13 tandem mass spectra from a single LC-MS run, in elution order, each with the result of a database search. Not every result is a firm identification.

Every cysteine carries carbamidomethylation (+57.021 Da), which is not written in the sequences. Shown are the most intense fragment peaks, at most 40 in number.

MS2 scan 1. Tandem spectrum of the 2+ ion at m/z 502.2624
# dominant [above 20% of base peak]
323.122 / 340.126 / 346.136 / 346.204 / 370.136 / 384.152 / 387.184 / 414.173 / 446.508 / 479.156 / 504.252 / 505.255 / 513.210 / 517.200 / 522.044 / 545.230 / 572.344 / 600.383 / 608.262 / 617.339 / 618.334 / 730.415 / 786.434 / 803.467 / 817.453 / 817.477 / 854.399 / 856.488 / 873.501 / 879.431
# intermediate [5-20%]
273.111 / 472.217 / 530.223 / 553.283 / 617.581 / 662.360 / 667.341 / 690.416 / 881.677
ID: ADSIINASGR
Assignment confidence: 90%
Ions assigned:
387.184,b(4)
504.252,y(5)
617.339,y(6)
667.341,b(7)-H2O
730.415,y(7)
817.453,y(8)

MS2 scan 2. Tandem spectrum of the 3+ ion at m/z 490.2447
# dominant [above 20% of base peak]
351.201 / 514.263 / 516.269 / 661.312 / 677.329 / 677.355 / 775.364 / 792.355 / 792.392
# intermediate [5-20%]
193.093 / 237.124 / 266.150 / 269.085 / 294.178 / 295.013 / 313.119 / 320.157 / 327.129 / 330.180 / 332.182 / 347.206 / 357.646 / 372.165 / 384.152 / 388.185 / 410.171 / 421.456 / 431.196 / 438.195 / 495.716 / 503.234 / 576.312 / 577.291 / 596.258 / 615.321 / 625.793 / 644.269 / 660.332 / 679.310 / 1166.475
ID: LKGYNTDYYGFK
Assignment confidence: 99%
Ions assigned:
294.178,y(2)
330.180,b(6)-H2O²⁺
351.201,y(3)
384.152,internal YYG
388.185,b(7)-NH3²⁺
438.195,y(7)-H2O²⁺
495.716,y(8)-NH3²⁺
514.263,y(4)
576.312,b(5)
660.332,b(6)-NH3
677.329,y(5)
677.355,b(6)
775.364,b(7)-NH3
792.355,y(6)
792.392,b(7)

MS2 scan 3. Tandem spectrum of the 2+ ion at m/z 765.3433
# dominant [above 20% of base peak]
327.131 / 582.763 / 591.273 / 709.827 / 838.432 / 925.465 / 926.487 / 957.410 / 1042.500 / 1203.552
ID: YYYDSENLAYTK
Assignment confidence: 90%
Ions assigned:
327.131,b(2)
838.432,y(7)
925.465,y(8)
1203.552,y(10)

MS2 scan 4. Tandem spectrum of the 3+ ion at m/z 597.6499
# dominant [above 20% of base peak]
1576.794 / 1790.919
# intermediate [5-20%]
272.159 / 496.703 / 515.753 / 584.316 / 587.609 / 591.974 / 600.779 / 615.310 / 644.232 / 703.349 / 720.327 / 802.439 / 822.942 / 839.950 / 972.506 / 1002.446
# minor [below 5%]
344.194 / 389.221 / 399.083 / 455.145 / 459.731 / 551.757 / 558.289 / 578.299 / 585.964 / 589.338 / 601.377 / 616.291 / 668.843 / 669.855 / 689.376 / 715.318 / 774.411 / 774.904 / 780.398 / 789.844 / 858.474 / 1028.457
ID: TIGYDRIDPATGVEVGK
Assignment confidence: 90%
Ions assigned:
272.159,b(3)
591.974,precursor-NH3³⁺
669.855,y(13)-H2O²⁺
689.376,y(7)
780.398,y(15)-NH3²⁺
972.506,y(10)
1576.794,y(15)
1790.919,precursor

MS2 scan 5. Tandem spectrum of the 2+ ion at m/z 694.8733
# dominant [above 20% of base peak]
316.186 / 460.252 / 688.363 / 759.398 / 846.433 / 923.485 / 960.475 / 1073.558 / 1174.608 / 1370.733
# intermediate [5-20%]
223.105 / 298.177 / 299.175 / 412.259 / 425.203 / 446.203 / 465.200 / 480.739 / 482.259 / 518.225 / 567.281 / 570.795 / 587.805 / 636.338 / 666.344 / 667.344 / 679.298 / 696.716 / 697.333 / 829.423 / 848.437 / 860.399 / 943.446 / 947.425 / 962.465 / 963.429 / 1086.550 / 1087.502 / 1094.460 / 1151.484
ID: TITINSADIVEGR
Assignment confidence: 99%
Ions assigned:
298.177,b(3)-H2O
316.186,b(3)
460.252,y(4)
480.739,y(9)²⁺
587.805,y(11)²⁺
688.363,y(6)
759.398,y(7)
846.433,y(8)
943.446,y(9)-NH3
960.475,y(9)
1073.558,y(10)
1174.608,y(11)

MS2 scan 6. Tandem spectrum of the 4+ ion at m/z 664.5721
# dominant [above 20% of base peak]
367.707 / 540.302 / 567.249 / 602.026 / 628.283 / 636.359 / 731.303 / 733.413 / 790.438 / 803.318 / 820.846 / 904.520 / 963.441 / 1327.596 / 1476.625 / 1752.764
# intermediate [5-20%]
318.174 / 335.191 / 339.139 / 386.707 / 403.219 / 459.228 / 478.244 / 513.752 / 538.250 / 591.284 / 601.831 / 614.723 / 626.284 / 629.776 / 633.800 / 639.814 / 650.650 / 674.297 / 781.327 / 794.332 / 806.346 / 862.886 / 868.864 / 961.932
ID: SNHLDYYSNSGHTYLLGPSTITSK
Assignment confidence: 90%
Ions assigned:
335.191,y(3)
339.139,b(3)
386.707,y(8)-H2O²⁺
403.219,internal STIT
567.249,b(5)
636.359,y(6)
733.413,y(7)
790.438,y(8)
961.932,b(17)²⁺
1476.625,b(13)
1752.764,b(15)

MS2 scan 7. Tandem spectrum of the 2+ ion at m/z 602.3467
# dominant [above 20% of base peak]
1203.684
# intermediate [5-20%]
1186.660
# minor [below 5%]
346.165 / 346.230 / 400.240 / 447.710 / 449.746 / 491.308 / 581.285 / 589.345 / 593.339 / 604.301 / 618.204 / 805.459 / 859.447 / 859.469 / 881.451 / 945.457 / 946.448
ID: RLEFALEGIR
Assignment confidence: 60%
Ions assigned:
449.746,b(8)-H2O²⁺
593.339,precursor-H2O²⁺
805.459,y(7)
859.469,b(7)
1203.684,precursor

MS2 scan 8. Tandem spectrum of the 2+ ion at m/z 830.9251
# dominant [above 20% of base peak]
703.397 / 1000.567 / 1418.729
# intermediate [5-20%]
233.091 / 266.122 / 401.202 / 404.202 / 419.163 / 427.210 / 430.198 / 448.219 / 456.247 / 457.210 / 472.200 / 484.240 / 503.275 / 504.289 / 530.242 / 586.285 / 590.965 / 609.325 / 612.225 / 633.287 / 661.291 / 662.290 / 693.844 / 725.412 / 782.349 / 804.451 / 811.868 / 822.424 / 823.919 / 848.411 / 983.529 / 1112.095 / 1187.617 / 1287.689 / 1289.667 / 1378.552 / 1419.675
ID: LEMTGEPVTISNIEK
Assignment confidence: 90%
Ions assigned:
419.163,internal EMTG
457.210,b(4)-H2O
661.291,b(6)
703.397,y(6)
804.451,y(7)
822.424,precursor-NH3²⁺
1000.567,y(9)
1287.689,y(12)
1418.729,y(13)

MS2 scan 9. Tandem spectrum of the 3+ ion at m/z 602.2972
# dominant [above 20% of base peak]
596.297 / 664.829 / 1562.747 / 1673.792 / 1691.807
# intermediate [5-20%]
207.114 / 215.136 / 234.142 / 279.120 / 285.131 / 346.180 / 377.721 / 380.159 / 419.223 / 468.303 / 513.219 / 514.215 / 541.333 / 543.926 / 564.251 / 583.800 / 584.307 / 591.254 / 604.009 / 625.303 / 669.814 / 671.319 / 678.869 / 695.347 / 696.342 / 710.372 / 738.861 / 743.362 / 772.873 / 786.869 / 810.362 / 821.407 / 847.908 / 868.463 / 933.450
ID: LESFYNIKDFENASK
Assignment confidence: 99%
Ions assigned:
215.136,a(2)
234.142,y(2)
419.223,y(4)
596.297,precursor-H2O³⁺
664.829,y(11)²⁺
695.347,y(6)
772.873,y(13)-H2O²⁺
810.362,y(7)
1562.747,y(13)
1673.792,y(14)-H2O
1691.807,y(14)

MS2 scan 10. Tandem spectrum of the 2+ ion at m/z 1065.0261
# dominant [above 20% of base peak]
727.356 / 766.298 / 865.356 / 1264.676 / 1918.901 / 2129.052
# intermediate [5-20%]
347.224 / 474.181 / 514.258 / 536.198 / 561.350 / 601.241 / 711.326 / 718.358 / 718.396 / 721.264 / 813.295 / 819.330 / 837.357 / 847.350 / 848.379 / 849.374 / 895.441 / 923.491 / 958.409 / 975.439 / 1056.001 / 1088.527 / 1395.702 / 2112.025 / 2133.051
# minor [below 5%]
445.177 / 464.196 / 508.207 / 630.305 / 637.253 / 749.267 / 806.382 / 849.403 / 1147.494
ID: TYNEEEVPEASVGYTITVK
Assignment confidence: 90%
Ions assigned:
347.224,y(3)
508.207,b(4)
536.198,internal YNEE
561.350,y(5)
637.253,b(5)
749.267,b(6)-NH3
766.298,b(6)
837.357,a(7)
847.350,b(7)-H2O
865.356,b(7)
1056.001,precursor-H2O²⁺
1264.676,y(12)

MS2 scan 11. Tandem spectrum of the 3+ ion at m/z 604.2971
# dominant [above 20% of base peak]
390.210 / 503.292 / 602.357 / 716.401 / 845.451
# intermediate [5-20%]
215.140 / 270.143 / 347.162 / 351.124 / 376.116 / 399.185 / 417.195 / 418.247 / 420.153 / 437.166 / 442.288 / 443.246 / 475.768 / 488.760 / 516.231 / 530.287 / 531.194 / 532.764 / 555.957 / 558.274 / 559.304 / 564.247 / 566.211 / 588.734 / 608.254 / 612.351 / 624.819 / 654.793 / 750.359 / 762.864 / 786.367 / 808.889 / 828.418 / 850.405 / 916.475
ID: SSLELSDYAENVISQR
Assignment confidence: 99%
Ions assigned:
270.143,b(3)-H2O
390.210,y(3)
399.185,b(4)-H2O
417.195,b(4)
437.166,internal SDYA
443.246,internal SLEL
503.292,y(4)
530.287,b(5)
602.357,y(5)
716.401,y(6)
828.418,y(7)-NH3
845.451,y(7)
916.475,y(8)

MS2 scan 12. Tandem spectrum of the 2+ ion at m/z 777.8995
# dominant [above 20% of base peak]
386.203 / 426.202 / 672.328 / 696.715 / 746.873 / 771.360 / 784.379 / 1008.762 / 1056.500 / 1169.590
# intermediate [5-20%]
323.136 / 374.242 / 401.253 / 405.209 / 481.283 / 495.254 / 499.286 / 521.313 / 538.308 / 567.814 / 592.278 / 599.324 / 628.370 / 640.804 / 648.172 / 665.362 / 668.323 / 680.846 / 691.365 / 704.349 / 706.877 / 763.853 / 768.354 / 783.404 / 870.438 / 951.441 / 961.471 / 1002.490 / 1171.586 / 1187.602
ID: TANVLGESFDFINK
Assignment confidence: 90%
Ions assigned:
374.242,y(3)
386.203,b(4)
481.283,b(5)-H2O
499.286,b(5)
521.313,y(4)
538.308,b(6)-H2O
668.323,b(7)-NH3
783.404,y(6)
870.438,y(7)
1056.500,y(9)
1169.590,y(10)

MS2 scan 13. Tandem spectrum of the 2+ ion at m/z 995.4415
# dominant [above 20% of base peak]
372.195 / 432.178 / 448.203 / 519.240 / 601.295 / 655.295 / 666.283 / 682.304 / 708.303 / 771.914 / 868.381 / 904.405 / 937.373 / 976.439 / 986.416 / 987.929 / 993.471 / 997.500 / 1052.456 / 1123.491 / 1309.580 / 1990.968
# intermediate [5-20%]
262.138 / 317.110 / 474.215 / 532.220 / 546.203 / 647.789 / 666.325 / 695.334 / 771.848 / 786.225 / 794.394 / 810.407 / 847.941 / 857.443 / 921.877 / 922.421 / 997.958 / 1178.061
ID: LQETESSFAEWYASDNL
Assignment confidence: 90%
Ions assigned:
317.110,internal SDN
448.203,y(4)
519.240,y(5)
682.304,y(6)
868.381,y(7)
904.405,b(8)-H2O
922.421,b(8)

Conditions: The material is from Flavobacterium johnsoniae. Sample conditions: medium: CYE medium. Digestion enzyme: trypsin. Acquisition was done on timsTOF Pro.